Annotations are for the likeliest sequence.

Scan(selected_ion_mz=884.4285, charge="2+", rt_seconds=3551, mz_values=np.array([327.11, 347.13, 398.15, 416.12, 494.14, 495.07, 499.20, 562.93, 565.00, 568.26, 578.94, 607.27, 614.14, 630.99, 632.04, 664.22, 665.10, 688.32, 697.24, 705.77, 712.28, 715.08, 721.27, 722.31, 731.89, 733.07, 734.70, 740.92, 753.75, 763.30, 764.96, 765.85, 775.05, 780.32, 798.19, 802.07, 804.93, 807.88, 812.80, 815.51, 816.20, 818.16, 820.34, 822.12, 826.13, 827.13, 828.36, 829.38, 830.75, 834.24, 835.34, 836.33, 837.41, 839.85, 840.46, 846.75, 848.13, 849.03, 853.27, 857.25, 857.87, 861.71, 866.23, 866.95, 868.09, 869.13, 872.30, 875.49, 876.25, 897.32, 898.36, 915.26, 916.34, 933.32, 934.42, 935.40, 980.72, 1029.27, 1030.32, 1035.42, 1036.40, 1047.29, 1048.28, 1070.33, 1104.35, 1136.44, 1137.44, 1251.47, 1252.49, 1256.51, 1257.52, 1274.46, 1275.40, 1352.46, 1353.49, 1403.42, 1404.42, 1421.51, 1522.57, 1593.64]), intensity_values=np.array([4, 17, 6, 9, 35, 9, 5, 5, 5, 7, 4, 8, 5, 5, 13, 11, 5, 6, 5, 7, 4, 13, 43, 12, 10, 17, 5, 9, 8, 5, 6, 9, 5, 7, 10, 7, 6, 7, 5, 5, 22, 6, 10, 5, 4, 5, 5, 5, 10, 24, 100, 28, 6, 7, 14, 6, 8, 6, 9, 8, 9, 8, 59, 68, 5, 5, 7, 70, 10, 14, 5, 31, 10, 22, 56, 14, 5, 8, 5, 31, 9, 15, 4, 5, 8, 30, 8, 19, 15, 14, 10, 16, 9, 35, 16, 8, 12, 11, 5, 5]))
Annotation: 347.13 y3 +TAR, 494.14 y4 +F, 607.27 y5 +L, 664.22 y6 +G, 721.27 y7 +G, 835.34 y8 +N, 934.42 y9 +V, 1035.42 y10 +T, 1136.44 y11 +T, 1251.47 y12 +D, 1352.46 y13 +T, 712.28 y14++ +A, 820.34 y16++ +DT, 416.12 b5, 632.04 b7 +TD, 733.07 b8 +T, 834.24 b9 +T, 933.32 b10 +V, 1047.29 b11 +N, 1104.35 b12 +G, 1274.46 b14 +GL, 1421.51 b15 +F, 1522.57 b16 +T, 1593.64 b17 +A, 327.11 b4-H2O, 398.15 b5-H2O, 499.20 b6-H2O, 614.14 b7-H2O, 715.08 b8-H2O, 816.20 b9-H2O, 915.26 b10-H2O, 1029.27 b11-H2O, 1256.51 b14-H2O, 1404.42 b15-NH3, 875.49 parent-H2O++, 495.07 y4 M+1, 665.10 y6 M+1, 722.31 y7 M+1, 836.33 y8 M+1, 935.40 y9 M+1, 1036.40 y10 M+1, 1048.28 b11 M+1, 1137.44 y11 M+1, 1252.49 y12 M+1, 1257.52 b14-H2O M+1, 1275.40 b14 M+1, 1353.49 y13 M+1
Proposed sequence: AGDTATDTTVNGGLFTAR
P(correct): 0.99
Chemical formula: C73H118N22O29
Calculated monoisotopic mass: 1766.8435 Da
Mass error: -0.6 ppm
Explained intensity: 65%
Backbone bonds with an ion: 15 of 17
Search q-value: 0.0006
Measured neutral mass: 1766.842 Da

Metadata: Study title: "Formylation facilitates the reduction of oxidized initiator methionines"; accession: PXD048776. Origin (species): Escherichia coli. The peptides result from digestion with trypsin. Precursor fragmentation: CID. Expect fragment mass errors of up to 0.5 m/z.